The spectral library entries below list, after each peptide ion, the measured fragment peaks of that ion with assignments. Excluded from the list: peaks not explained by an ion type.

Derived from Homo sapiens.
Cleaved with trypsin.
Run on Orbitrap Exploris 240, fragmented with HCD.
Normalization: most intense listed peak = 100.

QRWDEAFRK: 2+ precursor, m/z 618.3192
101.071	14	a1
102.055	17	E immonium
112.087	12	R-NH3 immonium
120.081	31	F immonium
129.102	98	y1-H2O
130.086	25	y1-NH3
147.113	39	y1
159.092	15	W immonium
545.265	52	b8²⁺
545.763	57	b8²⁺ isotope
586.272	41	b4
609.309	45	precursor-H2O²⁺
609.809	100	precursor-NH3²⁺
650.355	26	y5
715.308	12	b5
765.386	12	y6
933.426	12	b7
951.468	20	y7
Conf.: 99%

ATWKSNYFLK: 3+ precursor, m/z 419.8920
120.081	51	F immonium
129.102	100	y1-H2O
130.086	34	y1-NH3
136.075	40	Y immonium
145.097	66	a2
147.112	51	y1
159.091	80	W immonium
173.092	31	b2
202.082	17	internal SN
260.139	32	internal TW-CO
260.196	31	y2
270.124	6	internal TW-H2O
288.132	10	internal TW
311.138	7	internal YF
365.145	32	internal SNY
407.264	23	y3
450.253	12	y7²⁺
512.211	11	internal SNYF
543.292	7	y8²⁺
570.326	10	y4
684.370	7	y5
753.390	9	y6-H2O
771.401	74	y6
899.496	35	y7
Conf.: 99%

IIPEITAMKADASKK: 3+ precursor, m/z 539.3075
129.102	82	y1-H2O
147.112	22	y1
199.180	100	a2
227.175	27	b2
340.186	20	internal IPE
433.276	17	y4
463.918	34	y13³⁺
582.327	17	y11²⁺
601.328	15	y6-H2O
619.342	19	y6
695.372	47	y13²⁺
695.875	50	y13²⁺ isotope
747.437	14	y7
878.473	15	y8
949.513	17	y9
1050.559	22	y10
Conf.: 99%

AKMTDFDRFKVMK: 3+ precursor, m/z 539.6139
104.053	8	M immonium
120.081	5	F immonium
129.102	100	y1-H2O
130.086	9	y1-NH3
147.113	11	y1
183.112	4	b2-NH3
200.139	9	b2
260.142	3	y2-H2O
278.153	10	y2
377.220	3	y3
535.793	5	y8²⁺
643.831	8	y10²⁺
661.339	3	b11-H2O²⁺
700.345	6	y11-H2O²⁺
709.351	22	y11²⁺
Conf.: 99%

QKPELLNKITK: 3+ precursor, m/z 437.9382
120.081	7	b2-H2O²⁺
129.102	100	y1-H2O
130.086	14	y1-NH3
147.112	19	y1
199.107	10	internal PE-CO
227.102	19	internal PE
230.148	5	y2-H2O
239.149	18	b2-H2O
240.133	21	b2-NH3
243.144	7	internal NK
248.160	17	y2
340.184	13	internal PEL
356.229	7	internal LNK
361.243	9	y3
431.934	9	precursor-H2O³⁺
466.233	8	b4-NH3
489.339	7	y4
528.328	19	y9²⁺
579.316	16	b5-NH3
586.360	5	y5-NH3
603.381	16	y5
716.466	12	y6
829.551	10	y7
958.590	5	y8
Conf.: 99%